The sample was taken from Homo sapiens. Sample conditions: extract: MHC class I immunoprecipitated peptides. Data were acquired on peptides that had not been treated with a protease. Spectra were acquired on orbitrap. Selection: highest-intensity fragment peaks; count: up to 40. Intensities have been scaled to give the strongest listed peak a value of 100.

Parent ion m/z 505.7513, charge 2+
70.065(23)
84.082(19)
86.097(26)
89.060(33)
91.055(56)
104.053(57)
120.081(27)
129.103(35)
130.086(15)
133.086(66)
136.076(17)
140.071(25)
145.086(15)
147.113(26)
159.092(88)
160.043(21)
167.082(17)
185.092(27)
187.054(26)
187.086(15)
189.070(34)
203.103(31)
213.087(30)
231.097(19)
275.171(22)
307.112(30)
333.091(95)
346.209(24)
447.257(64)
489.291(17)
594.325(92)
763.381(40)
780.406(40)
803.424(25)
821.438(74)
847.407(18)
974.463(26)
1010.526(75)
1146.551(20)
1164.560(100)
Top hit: ETWFTAGAK
Probability: 99%
Molecular formula: C47H67N11O14
Calculated monoisotopic mass: 1009.4869 Da
Mass error: +1.1 ppm
Backbone bonds with an ion: 6 of 8
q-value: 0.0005
Labelled peaks: imm. K-NH3 84.082, imm. F 120.081, y1-H2O+ 129.103, y1-NH3+ 130.086, y1+ 147.113, imm. W 159.092, a2+ 203.103, b2-H2O+ 213.087, b2+ 231.097, y3+ 275.171, y4+ 346.209, y5+ 447.257, y6+ 594.325, y7-NH3+ 763.381, y7+ 780.406